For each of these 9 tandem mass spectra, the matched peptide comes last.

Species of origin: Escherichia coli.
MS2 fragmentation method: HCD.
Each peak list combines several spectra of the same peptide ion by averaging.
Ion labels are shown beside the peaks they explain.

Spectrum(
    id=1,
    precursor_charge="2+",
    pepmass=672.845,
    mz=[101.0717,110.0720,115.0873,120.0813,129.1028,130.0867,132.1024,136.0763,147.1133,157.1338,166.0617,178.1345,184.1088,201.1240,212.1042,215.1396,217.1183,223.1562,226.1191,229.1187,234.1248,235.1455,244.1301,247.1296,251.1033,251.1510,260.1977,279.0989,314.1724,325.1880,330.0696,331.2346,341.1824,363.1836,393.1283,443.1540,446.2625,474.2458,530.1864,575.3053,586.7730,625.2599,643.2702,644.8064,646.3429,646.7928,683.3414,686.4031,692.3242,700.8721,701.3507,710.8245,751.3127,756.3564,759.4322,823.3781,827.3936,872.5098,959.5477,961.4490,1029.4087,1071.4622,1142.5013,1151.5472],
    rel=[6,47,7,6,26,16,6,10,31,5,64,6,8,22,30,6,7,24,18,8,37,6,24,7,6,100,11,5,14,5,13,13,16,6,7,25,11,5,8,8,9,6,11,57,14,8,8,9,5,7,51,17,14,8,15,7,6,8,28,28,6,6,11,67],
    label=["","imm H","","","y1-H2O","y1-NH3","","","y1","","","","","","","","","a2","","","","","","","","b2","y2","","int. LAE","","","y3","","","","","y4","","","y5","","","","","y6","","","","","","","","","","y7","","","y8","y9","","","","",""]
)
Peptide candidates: {"IHC(diox)SILAEDAIK": 0.99}

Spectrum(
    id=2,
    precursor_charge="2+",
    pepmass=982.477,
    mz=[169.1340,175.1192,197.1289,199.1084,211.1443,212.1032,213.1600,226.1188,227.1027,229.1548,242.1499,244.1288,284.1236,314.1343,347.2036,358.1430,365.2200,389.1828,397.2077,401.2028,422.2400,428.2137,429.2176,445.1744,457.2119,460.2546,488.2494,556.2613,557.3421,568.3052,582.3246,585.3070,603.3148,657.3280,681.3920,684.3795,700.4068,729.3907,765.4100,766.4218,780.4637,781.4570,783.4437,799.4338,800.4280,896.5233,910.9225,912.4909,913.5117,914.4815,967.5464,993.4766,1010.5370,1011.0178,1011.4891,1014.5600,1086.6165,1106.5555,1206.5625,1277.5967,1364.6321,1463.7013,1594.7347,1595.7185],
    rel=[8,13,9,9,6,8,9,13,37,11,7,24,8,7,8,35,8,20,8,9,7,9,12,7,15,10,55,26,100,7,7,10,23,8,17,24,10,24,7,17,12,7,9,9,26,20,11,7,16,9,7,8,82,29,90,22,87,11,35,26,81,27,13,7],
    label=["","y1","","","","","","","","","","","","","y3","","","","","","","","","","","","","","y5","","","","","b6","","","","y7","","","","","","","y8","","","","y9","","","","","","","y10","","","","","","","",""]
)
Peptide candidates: {"LSPEMVSAC(diox)TLAGDPITAR": 0.85, "LSPEM(diox)VSACTLAGDPITAR": 0.05}
These differ only in where the modification sits.

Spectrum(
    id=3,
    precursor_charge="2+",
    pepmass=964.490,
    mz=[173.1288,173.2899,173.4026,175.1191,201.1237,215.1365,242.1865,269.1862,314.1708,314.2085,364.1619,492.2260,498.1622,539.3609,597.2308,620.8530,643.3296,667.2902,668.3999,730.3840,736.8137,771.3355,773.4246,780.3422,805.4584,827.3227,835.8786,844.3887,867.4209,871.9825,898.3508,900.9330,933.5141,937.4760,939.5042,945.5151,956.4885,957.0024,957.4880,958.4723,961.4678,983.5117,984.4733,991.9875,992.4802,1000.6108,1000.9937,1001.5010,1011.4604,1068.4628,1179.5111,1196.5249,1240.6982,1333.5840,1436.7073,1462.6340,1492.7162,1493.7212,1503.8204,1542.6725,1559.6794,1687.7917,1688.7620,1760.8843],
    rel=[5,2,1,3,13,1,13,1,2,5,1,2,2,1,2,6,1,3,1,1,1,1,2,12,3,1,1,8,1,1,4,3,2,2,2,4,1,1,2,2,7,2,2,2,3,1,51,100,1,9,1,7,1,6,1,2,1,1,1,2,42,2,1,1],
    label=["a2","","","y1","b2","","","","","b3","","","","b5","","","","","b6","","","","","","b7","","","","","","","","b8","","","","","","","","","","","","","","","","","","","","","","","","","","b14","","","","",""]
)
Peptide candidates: {"SLLKPEHQGLATEVM(ox)CR": 0.90}

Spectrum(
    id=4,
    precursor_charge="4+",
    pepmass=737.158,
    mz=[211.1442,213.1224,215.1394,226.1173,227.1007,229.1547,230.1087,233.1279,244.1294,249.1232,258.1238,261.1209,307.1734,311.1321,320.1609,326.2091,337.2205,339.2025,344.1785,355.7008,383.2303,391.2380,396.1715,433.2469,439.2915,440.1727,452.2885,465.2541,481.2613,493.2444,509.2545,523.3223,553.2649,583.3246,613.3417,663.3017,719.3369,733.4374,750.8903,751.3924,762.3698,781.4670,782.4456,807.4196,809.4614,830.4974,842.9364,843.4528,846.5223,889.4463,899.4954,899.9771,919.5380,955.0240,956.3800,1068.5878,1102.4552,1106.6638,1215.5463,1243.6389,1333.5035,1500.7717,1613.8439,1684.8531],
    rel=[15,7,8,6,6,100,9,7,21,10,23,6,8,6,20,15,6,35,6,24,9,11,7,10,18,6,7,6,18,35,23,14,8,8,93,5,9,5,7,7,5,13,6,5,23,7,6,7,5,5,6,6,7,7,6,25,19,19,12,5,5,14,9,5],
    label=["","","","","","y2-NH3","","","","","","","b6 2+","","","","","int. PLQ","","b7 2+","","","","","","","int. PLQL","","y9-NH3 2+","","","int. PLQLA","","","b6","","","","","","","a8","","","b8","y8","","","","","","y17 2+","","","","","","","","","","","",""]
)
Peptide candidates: {"TRLGANPVPLQLAIGAEEHF(deam)TGVVDLVK": 0.90}

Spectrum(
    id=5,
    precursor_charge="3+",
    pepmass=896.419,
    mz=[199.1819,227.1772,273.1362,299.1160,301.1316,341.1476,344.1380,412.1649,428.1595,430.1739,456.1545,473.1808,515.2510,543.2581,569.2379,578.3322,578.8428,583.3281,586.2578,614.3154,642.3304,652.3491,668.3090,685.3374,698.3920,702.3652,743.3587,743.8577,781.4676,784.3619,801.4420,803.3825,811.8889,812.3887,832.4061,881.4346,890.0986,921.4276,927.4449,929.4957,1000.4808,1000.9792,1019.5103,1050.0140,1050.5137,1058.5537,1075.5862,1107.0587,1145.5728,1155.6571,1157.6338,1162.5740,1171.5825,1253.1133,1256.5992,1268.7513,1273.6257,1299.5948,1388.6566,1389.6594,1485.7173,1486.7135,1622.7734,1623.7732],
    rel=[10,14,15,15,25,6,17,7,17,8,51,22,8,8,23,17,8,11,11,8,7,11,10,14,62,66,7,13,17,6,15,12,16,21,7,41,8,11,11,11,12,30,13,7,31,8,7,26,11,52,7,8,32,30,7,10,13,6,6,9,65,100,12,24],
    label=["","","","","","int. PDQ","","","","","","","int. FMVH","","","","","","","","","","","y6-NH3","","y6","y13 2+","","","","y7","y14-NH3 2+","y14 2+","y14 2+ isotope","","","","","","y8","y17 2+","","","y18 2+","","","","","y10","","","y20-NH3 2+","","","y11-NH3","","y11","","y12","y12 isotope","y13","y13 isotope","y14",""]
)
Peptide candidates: {"(mmts)-HYEIVFMVHPDQSEQVPGMIER": 0.99}

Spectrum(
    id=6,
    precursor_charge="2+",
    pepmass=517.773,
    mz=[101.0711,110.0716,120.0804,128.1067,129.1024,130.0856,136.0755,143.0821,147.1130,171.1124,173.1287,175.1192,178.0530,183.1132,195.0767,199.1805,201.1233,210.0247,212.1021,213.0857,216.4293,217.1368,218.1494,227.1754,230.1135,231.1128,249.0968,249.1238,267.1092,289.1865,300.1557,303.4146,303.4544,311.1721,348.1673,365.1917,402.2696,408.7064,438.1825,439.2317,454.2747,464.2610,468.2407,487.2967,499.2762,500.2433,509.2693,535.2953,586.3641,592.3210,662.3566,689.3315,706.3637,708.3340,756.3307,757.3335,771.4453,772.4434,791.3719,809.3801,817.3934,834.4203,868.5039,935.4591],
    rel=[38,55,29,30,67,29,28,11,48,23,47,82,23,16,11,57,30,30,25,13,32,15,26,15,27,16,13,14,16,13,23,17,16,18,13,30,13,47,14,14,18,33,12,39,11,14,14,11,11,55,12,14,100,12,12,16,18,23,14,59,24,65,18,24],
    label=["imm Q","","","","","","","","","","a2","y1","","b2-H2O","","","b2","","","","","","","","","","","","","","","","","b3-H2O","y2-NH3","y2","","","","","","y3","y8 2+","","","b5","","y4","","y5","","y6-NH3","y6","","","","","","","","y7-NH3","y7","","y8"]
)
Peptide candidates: {"VTQNGAVW(kyn)R": 0.99}

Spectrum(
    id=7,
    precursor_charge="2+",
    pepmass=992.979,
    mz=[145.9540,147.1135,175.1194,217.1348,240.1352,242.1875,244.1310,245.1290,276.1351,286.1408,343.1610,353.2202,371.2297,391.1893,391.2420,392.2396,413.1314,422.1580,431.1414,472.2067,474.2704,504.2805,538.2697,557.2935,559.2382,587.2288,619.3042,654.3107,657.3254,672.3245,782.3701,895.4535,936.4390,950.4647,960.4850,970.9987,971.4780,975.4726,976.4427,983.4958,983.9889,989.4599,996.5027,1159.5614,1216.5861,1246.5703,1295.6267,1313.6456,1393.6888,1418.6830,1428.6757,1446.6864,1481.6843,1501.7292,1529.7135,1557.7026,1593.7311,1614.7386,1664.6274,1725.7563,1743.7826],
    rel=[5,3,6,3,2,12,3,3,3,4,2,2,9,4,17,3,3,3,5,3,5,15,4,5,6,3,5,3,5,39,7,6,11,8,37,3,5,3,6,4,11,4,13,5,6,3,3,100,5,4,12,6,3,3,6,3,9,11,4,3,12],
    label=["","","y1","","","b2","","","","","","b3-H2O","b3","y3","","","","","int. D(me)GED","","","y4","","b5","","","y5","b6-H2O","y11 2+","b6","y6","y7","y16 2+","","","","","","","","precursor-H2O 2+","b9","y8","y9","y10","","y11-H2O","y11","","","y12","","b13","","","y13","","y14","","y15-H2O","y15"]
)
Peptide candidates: {"LKD(me)GEDPGYTLYDLSER": 0.99}

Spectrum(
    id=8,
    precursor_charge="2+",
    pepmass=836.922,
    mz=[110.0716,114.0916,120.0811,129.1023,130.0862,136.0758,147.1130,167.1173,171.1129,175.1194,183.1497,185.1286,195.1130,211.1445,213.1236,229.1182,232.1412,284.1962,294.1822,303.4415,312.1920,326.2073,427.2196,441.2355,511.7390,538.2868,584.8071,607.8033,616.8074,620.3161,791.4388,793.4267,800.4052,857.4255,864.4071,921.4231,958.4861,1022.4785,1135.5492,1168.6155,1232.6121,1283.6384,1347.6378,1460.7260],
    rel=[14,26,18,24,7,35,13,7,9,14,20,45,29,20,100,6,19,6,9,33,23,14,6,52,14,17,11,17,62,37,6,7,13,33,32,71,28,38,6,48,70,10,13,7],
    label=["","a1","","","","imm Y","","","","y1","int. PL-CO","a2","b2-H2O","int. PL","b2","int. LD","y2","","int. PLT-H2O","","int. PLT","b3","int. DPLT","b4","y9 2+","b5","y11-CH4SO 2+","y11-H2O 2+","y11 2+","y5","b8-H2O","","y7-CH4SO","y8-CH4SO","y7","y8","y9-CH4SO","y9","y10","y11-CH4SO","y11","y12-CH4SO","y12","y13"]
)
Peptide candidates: {"(ac)-VALDPLTGPM(ox)PYQGR": 0.98}

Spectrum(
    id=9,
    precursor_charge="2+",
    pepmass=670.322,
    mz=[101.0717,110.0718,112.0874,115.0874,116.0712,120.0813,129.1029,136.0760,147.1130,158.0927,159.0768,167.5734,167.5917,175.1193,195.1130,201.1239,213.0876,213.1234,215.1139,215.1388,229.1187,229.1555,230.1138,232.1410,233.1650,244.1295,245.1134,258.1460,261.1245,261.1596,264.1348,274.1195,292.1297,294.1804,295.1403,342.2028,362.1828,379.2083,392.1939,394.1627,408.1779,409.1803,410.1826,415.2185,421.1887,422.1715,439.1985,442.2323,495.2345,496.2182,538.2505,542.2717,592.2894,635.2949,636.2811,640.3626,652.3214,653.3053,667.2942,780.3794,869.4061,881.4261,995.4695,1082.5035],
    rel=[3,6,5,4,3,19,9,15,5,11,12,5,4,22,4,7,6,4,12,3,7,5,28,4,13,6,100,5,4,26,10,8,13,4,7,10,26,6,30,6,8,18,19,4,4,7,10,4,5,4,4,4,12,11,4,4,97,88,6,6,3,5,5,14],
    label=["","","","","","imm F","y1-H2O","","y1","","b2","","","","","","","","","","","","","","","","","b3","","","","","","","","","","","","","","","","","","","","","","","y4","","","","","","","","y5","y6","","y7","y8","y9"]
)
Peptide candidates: {"TGVSNTLENEF(deam)K": 0.90}